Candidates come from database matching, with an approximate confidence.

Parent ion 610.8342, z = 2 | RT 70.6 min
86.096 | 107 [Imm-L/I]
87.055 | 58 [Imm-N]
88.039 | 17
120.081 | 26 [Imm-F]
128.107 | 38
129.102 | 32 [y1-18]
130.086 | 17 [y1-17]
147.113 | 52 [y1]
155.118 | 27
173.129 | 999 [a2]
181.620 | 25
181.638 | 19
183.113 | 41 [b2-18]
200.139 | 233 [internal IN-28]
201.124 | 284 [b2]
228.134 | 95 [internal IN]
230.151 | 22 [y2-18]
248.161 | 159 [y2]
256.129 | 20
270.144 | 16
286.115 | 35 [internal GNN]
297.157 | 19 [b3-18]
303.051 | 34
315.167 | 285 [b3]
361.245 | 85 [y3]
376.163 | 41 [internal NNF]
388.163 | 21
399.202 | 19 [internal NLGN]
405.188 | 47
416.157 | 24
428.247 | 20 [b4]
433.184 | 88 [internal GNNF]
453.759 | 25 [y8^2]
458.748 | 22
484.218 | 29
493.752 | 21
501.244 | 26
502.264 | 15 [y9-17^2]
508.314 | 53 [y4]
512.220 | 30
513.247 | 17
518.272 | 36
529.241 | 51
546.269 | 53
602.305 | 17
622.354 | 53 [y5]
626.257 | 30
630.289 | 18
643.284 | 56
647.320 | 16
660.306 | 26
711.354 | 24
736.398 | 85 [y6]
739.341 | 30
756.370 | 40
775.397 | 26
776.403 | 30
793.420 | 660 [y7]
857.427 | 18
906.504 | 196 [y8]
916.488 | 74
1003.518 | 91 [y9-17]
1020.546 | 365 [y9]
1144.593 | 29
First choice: SINLGNNFITK - confident, 99%
PTMs: none; Formula: C54H89N15O17; Calculated mass: 1219.6561 Da; Mass error: -1.8 ppm; Explained intensity: 81%

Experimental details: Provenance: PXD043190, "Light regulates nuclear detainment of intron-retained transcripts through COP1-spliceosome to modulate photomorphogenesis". Sample organism: Arabidopsis thaliana. Recorded for this sample: genotype: DCS2 overexpression (YFP tag); treatment: immunoprecipitation bait DCS2 (YFP tag). Digested with trypsin. Precursors were fragmented using HCD; instrument: Orbitrap Fusion.